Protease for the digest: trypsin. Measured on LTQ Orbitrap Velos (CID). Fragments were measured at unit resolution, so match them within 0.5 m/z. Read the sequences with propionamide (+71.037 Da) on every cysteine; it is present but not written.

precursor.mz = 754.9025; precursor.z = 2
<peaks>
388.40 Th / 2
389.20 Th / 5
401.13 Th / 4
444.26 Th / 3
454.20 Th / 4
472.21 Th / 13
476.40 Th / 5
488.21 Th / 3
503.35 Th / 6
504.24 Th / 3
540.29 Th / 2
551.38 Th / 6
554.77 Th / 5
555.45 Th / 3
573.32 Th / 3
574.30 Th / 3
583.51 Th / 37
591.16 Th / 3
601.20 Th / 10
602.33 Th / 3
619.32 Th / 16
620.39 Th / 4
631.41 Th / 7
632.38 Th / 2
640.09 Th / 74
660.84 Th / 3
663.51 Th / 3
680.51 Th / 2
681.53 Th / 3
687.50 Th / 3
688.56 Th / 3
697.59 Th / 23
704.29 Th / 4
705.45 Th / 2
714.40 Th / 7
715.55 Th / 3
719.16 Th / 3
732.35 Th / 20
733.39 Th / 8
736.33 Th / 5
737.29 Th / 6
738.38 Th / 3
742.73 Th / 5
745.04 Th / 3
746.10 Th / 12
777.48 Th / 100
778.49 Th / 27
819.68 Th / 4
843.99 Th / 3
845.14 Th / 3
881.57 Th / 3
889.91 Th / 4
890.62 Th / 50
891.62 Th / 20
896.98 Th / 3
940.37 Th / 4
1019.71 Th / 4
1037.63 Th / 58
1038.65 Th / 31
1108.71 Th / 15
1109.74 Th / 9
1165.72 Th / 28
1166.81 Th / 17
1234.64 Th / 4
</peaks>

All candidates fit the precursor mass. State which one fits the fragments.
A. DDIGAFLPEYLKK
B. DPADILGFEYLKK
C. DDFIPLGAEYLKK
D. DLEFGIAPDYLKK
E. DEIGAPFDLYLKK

Option: A; peptide: DDIGAFLPEYLKK. Match counts for b and y ions: 19 for A, 7 for B, 7 for C, 6 for D and 8 for E.

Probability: 99%
Matched peaks: 388.40: y3; 401.13: b4; 444.26: a5; 454.20: b5-18; 472.21: b5; 551.38: y4; 583.51: y10^2+; 601.20: b6-18; 602.33: b6-18 M+1; 619.32: b6; 620.39: b6 M+1; 640.09: y11^2+; 680.51: y5; 697.59: y12^2+; 714.40: b7-18; 715.55: b7-18 M+1; 732.35: b7; 733.39: b7 M+1; 746.10: precursor-18^2+; 777.48: y6; 778.49: y6 M+1; 890.62: y7; 891.62: y7 M+1; 940.37: b9-18; 1019.71: y8-18; 1037.63: y8; 1038.65: y8 M+1; 1108.71: y9; 1109.74: y9 M+1; 1165.72: y10; 1166.81: y10 M+1; 1234.64: b11